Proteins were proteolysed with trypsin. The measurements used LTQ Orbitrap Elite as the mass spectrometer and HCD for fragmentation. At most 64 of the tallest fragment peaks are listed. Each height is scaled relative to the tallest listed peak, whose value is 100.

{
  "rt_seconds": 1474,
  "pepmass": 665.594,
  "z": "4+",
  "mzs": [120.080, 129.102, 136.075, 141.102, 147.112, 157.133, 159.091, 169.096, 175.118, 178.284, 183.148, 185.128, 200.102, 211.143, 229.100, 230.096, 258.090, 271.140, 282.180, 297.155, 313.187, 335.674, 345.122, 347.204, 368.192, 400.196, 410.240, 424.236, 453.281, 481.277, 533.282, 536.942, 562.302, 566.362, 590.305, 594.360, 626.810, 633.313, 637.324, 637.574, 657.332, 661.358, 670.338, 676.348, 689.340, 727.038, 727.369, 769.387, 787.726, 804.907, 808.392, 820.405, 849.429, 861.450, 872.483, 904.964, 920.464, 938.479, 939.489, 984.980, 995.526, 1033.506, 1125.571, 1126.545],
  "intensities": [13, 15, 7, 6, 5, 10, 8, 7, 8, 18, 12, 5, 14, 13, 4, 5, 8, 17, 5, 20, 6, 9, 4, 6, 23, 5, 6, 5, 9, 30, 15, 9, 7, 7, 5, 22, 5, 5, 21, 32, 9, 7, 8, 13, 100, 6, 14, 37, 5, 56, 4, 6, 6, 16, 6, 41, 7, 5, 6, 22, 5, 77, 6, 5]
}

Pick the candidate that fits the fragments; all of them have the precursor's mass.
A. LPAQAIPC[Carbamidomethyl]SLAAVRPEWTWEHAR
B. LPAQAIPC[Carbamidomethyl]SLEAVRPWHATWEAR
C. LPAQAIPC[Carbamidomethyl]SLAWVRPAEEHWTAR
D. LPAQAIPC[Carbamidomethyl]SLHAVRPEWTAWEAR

It is C, LPAQAIPC[Carbamidomethyl]SLAWVRPAEEHWTAR. Compare the matched b and y ions: 19 for A, 17 for B, 25 for C and 17 for D.

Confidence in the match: secure
Annotation:
internal PA-CO 141.102
internal AI-CO 157.133
W immonium 159.091
internal PA 169.096
y1 175.118
a2 183.148
internal AI 185.128
internal AQ 200.102
b2 211.143
internal PC[Carbamidomethyl]-CO 230.096
internal PC[Carbamidomethyl] 258.090
internal AQA 271.140
b3 282.180
internal PAQ 297.155
internal QAI 313.187
y5^2 335.674
internal PC[Carbamidomethyl]S 345.122
y3 347.204
internal PAQA 368.192
y6^2 400.196
b4 410.240
a5 453.281
b5 481.277
y4 533.282
y13^3 536.942
a6 566.362
b6 594.360
y10^2 626.810
y22^4 637.324
y22^4 13C 637.574
y5 670.338
y11^2 676.348
y17^3 689.340
y18^3 727.038
y18^3 13C 727.369
y12^2 769.387
y13^2 804.907
y22^3 849.429
y14^2 861.450
y15^2 904.964
b9-H2O 920.464
b9 938.479
b9 13C 939.489
y16^2 984.980
y17^2 1033.506
y19^2 1125.571